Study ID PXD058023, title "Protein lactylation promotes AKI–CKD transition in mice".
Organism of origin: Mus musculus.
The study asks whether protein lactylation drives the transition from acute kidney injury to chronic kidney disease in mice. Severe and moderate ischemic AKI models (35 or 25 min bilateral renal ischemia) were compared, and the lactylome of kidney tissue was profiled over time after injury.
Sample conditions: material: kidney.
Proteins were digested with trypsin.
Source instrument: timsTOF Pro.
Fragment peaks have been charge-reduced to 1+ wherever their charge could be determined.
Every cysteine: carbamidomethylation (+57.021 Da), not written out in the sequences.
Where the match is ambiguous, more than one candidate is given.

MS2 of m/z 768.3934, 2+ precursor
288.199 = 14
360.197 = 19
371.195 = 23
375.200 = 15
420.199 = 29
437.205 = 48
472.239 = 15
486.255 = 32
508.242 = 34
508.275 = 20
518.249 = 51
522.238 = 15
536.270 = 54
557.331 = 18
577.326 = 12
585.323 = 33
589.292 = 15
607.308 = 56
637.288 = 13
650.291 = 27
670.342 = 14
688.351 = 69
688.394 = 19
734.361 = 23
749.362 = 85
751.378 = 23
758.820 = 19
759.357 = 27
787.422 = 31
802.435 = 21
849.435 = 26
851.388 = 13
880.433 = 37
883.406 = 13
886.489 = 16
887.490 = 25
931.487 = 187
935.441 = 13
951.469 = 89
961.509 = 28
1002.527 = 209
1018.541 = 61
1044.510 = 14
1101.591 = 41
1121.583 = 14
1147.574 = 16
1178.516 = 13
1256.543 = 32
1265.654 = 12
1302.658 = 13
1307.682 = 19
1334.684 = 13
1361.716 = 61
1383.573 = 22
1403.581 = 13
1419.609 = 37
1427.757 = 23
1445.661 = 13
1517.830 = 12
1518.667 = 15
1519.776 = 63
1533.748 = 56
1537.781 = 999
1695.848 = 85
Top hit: SSK[hydroxyisobutyryl]EGLVVQM[Oxidation]EAR [strong, 90%]
Molecular formula: C63H110N18O24S | Calculated mass: 1534.7661 Da | Precursor mass error: +4.0 ppm | Bonds covered: 9 of 12 | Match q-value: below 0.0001 | Protein match: Cingulin-like protein 1 (Cgnl1, Q6AW69) | Position in protein: 1138-1150 | Taxon: Mus musculus | Observed mass: 1534.772 Da
Annotated peaks: 749.362: y6; 688.351: b6; 1018.541: y9; 1361.716: y11; 518.249: b4; 787.422: b7; 961.509: y8; 650.291: y5; 371.195: b3-H2O; 1147.574: y10; 886.489: b8; 522.238: y4; 375.200: y3; 670.342: b6-H2O